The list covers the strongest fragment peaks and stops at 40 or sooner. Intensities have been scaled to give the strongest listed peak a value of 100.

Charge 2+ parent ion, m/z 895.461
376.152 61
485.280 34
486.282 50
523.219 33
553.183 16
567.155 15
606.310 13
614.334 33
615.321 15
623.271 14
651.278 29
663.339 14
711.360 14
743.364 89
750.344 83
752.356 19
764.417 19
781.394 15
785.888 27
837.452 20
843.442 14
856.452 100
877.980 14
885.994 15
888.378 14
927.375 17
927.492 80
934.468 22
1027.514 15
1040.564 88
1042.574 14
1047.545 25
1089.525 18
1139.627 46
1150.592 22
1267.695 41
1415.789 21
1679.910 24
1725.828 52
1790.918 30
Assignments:
376.152 b3
485.280 y4
523.219 b4
614.334 y5
651.278 b5
743.364 y6
750.344 b6
764.417 y13(2+)
856.452 y7
927.492 y8
934.468 b8
1040.564 y9
1047.545 b9
1139.627 y10
1267.695 y11
Rank 1: DM(ox)LFQVLALEEPNVR, probability 0.99
Modifications: oxidation on M2 | Elemental formula: C79H128N20O25S | Monoisotopic mass: 1788.9080 Da | Bonds covered: 10 of 14 | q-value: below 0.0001 | Organism: Homo sapiens | Observed mass: 1788.907 Da | Order not shown by the fragments: D1-M2, P12-R15

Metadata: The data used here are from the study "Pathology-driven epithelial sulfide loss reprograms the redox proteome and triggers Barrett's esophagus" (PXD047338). Sample organism: Homo sapiens. Recorded for this sample: material: esophageal biopsy. enzyme=trypsin. Note that the instrument was timsTOF Pro 2.